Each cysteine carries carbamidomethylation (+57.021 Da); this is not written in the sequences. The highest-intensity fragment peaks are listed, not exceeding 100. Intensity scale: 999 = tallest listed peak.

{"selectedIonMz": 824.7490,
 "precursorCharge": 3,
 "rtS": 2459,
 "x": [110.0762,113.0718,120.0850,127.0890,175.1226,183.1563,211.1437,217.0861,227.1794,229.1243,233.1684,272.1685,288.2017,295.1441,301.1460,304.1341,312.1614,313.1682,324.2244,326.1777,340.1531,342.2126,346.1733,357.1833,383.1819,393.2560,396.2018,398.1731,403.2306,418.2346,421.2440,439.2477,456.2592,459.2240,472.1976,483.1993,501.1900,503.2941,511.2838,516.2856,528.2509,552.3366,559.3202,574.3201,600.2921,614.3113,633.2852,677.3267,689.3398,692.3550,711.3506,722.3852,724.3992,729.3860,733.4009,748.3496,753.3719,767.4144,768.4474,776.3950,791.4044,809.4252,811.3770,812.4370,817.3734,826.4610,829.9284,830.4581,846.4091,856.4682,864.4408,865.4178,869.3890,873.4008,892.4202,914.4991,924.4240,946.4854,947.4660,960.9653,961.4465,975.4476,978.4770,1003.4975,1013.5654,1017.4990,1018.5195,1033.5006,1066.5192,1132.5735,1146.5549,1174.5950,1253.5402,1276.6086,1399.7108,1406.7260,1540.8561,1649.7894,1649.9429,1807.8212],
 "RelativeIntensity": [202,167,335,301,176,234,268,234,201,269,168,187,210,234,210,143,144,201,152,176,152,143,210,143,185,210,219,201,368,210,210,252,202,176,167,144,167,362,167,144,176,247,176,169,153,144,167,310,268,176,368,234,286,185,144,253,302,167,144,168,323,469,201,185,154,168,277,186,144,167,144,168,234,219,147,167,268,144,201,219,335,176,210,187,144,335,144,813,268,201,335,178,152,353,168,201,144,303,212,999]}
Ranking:
  LDLPLLADTNMEISHSYGVLDR (90%)
Elemental formula: C108H174N28O36S
Theoretical neutral mass: 2471.2366 Da
Error: -4.6 ppm
Explained intensity: 23%
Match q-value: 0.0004
Measured neutral mass: 2471.225 Da
Order taken from the database: L1-P4, A7-D8, T9-I13, G18-V19, L20-R22
What each peak is: 396.2018: y7-H2O 2+, 403.2306: y3, 421.2440: b4-H2O, 439.2477: b4, 552.3366: b5, 559.3202: y5, 722.3852: y6, 791.4044: y7-H2O, 809.4252: y7, 811.3770: y14 2+, 946.4854: y8, 960.9653: y17 2+, 1017.4990: y18 2+, 1033.5006: y9, 1807.8212: y16

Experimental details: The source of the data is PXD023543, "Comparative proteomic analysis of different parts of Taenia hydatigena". The sample analysed here came from Taenia hydatigena. Protein cleavage by trypsin. The instrument was TripleTOF 5600.